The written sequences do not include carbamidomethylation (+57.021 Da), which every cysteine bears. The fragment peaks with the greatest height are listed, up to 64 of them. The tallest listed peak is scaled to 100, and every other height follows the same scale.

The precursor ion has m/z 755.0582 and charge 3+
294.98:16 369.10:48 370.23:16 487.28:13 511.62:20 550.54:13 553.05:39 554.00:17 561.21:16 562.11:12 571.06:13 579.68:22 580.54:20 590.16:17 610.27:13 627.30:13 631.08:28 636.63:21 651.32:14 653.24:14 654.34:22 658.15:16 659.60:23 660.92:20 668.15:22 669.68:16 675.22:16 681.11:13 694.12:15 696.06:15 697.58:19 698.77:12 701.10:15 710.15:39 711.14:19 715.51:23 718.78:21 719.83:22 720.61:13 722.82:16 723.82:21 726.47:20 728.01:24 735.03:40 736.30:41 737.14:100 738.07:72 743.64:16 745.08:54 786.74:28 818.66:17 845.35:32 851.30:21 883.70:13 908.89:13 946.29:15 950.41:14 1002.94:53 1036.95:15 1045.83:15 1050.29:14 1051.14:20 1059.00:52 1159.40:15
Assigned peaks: y4 at 487.28, y8 at 845.35, b14^2 at 636.63, b15^2 at 710.15, b21^2 at 1002.94, b22^2 at 1059.00, y19^2 or b20^2 at 946.29
Top hit: ATLSDMAIAAGGVLFGDDANLIK
Assignment confidence: 0.90
Modified residues: none; Formula: C99H163N25O33S; Precursor mass error: -1.7 ppm; Intensity explained: 15%; Cleavages seen: 5 of 22; Neutral mass: 2262.153 Da

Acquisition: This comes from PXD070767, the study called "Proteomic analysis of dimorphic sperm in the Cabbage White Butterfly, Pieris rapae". The specimen is from Pieris rapae rapae. Sample details: health: wild-caught adult male. The enzyme used for digestion was trypsin. Measured on Orbitrap Fusion Lumos (CID). Fragments were measured at unit resolution, so match them within 0.5 m/z.